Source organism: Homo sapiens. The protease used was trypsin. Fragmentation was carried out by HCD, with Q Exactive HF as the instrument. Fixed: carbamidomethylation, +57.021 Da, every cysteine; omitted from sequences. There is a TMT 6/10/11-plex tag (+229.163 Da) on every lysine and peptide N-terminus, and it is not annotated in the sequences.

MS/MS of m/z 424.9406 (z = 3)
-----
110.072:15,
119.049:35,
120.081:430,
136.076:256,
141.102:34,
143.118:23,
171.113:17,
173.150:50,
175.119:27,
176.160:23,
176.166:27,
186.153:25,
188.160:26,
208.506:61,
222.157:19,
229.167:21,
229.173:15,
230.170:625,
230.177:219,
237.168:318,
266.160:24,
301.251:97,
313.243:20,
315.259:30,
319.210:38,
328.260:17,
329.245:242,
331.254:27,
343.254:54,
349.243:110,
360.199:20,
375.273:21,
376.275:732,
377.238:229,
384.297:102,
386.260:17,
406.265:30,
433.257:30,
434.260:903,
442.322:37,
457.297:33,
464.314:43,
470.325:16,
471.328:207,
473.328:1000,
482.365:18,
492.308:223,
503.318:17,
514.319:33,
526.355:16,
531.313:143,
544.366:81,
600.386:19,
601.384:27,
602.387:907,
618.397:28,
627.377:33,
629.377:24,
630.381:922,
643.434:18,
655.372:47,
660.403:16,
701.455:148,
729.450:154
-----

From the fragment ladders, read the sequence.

The uncharged mass of the precursor at m/z 424.9406 (3+) is 1271.800 Da.

y series, C-terminal residue first, counted from water plus a proton (19.018):
y1 376.275: +357.257 = K(+229.16)
y2 473.328: +97.053 = P
y3 544.366: +71.038 = A
y4 643.434: +99.068 = V
End of the y ladder to MH+: 629.37 = an unassigned stretch

b ions, from the N-terminus, starting at a proton (1.007):
b1 377.238: +376.231 = F with the terminal +229.16
b2 434.260: +57.022 = G
b3 531.313: +97.053 = P
b4 630.381: +99.068 = V
b5 729.450: +99.069 = V
Going from the last b ion to the whole peptide (MH+ minus water): 525.35 = an unassigned stretch

Peptide matched to the spectrum: FGPVVAPK, computed mass 1271.801 Da.

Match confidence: 99%
Peaks accounted for:
F immonium 120.081
int VA-CO 143.118
int VA 171.113
intact tag 230.170
y2^2+ 237.168
a1 349.243
y1 376.275
b1 377.238
a2 406.265
b2 434.260
y2 473.328
a3 503.318
y3-H2O 526.355
b3 531.313
y3 544.366
a4 602.387
b4 630.381
y4 643.434
a5 701.455
b5 729.450